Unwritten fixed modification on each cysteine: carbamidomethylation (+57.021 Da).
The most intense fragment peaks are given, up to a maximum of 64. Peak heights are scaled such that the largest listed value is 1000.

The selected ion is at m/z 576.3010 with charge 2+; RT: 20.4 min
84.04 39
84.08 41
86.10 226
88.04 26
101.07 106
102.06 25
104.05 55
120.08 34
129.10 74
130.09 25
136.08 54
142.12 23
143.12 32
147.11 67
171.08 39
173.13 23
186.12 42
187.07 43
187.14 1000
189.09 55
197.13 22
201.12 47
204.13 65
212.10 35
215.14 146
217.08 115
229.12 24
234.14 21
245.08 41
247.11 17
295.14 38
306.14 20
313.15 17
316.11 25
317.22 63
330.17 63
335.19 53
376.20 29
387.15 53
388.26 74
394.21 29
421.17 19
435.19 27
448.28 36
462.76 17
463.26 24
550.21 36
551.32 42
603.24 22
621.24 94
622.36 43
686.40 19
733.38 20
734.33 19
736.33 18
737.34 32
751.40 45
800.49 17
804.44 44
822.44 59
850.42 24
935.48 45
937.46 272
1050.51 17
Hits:
1. TIDAEAYAIGK | confident, 99%
Monoisotopic mass: 1150.5870 Da; Error: +0.4 ppm; Share of listed intensity explained: 70%; Backbone bonds with an ion: 9 of 10; From protein: E3 ubiquitin-protein ligase RBBP6 (RBBP6, Q7Z6E9); Position in protein: 222-232; Measured neutral mass: 1150.587 Da
Explained peaks: {"84.04": "immonium E-H2O", "84.08": "immonium K-NH3", "86.10": "immonium L/I", "88.04": "immonium D", "102.06": "immonium E", "129.10": "y1-H2O+", "130.09": "y1-NH3+", "136.08": "immonium Y", "147.11": "y1+", "186.12": "y2-H2O+", "187.07": "internal DA", "187.14": "a2+", "197.13": "b2-H2O+", "201.12": "internal ID-CO", "204.13": "y2+", "215.14": "b2+", "229.12": "internal ID", "306.14": "internal AYA", "316.11": "internal DAE", "317.22": "y3+", "330.17": "b3+", "376.20": "y7++", "387.15": "internal DAEA", "388.26": "y4+", "435.19": "internal AEAY", "551.32": "y5+", "622.36": "y6+", "733.38": "y7-H2O+", "751.40": "y7+", "822.44": "y8+", "937.46": "y9+"}

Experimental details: Sample source (organism): Homo sapiens. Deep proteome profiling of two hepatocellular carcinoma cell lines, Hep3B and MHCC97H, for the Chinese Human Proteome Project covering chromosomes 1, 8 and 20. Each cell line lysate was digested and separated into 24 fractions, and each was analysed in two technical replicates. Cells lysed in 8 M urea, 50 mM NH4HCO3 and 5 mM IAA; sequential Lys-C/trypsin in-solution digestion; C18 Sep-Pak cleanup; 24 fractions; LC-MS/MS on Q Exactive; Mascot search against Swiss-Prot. These are HCD spectra.